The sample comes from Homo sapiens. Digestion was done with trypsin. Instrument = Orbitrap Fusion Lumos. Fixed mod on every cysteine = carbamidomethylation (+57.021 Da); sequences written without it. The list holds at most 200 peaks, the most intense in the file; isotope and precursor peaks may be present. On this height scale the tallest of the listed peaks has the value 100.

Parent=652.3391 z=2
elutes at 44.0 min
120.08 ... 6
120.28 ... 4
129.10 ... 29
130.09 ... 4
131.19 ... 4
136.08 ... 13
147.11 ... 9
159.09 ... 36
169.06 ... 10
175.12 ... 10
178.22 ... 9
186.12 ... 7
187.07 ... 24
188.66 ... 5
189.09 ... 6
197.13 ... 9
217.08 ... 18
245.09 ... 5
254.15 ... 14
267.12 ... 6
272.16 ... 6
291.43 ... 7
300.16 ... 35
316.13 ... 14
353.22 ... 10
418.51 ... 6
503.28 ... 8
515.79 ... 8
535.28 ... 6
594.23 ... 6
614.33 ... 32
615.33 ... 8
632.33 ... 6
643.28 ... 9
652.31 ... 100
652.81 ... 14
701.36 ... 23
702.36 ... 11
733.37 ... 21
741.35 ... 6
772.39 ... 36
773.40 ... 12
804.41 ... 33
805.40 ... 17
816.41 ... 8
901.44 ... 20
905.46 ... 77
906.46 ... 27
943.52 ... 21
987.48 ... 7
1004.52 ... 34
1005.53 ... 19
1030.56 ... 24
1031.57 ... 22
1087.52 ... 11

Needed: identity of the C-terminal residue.
Lysine, K.

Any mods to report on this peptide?
None.

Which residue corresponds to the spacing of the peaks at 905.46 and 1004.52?
The gap is 99.06, which matches valine (V), residue mass 99.07.

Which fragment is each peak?
y8 = 905.46 | b3 = 300.16 | y9 = 1004.52 | y7 = 804.41 | y1-H2O = 129.10 | y8 isotope = 906.46 | b2 = 187.07 | y6 = 733.37 | y9 isotope = 1005.53 | b2-H2O = 169.06 | y1 = 147.11 | y4 = 503.28 | y5 = 632.33 | a3 = 272.16 | y1-NH3 = 130.09

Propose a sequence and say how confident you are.
1. EGIVTATEQEVK (99%)

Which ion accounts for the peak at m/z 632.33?
m/z 632.33 is identified as y5, representing the last 5 residues (EQEVK), charge 1+.

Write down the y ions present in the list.
y1, y4, y5, y6, y7, y8 and y9.